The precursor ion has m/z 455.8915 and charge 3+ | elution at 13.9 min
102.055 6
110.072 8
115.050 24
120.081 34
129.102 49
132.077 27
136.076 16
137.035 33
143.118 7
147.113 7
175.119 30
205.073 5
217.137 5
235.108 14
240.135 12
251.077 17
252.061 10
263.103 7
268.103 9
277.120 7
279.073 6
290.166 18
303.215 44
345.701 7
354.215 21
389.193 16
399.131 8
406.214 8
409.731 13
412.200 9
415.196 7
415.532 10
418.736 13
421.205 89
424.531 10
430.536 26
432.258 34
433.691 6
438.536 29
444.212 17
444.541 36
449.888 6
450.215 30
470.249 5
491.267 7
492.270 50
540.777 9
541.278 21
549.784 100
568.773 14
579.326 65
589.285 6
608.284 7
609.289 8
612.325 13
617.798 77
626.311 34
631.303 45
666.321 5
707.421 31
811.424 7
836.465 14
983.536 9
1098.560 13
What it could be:
- NH[Oxidation]DFEKFEKR - probable, 90%
Modifications: oxidation on H2
Calculated mass: 1364.6473 Da
Precursor mass error: +3.9 ppm
Explained intensity: 54%
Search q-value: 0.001
Protein: Small ribosomal subunit protein uS8 (rps8, Q6LXD8)
Residues: 83-92
Organism: Methanococcus maripaludis
Order taken from the database: none
Annotated peaks: 175.119 = y1+; 303.215 = y2+; 432.258 = y3+; 579.326 = y4+; 290.166 = y4++; 707.421 = y5+; 354.215 = y5++; 836.465 = y6+; 418.736 = y6++; 983.536 = y7+; 492.270 = y7++; 1098.560 = y8+; 549.784 = y8++; 626.311 = y9++; 268.103 = b2+; 345.701 = y5-NH3++; 409.731 = y6-H2O++; 540.777 = y8-H2O++; 617.798 = y9-NH3++; 251.077 = b2-NH3+; 449.888 = parent-H2O+++; 450.215 = parent-NH3+++; 235.108 = int(DF-CO); 263.103 = int(DF); 277.120 = int(FE); 102.055 = Imm-E; 110.072 = Imm-H; 120.081 = Imm-F

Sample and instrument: Organisms in this study: Nitratidesulfovibrio vulgaris str. Hildenborough and Methanococcus maripaludis S2. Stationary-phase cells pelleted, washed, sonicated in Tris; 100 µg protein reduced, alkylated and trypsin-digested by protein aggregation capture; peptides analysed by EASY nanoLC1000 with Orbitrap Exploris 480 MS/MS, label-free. Conditions of this sample: treatment: monoculture; material: whole cells; medium: CCMA medium, anaerobic, 37 °C; time: stationary phase. The digesting enzyme was trypsin. Measured on Orbitrap Exploris 480 (HCD).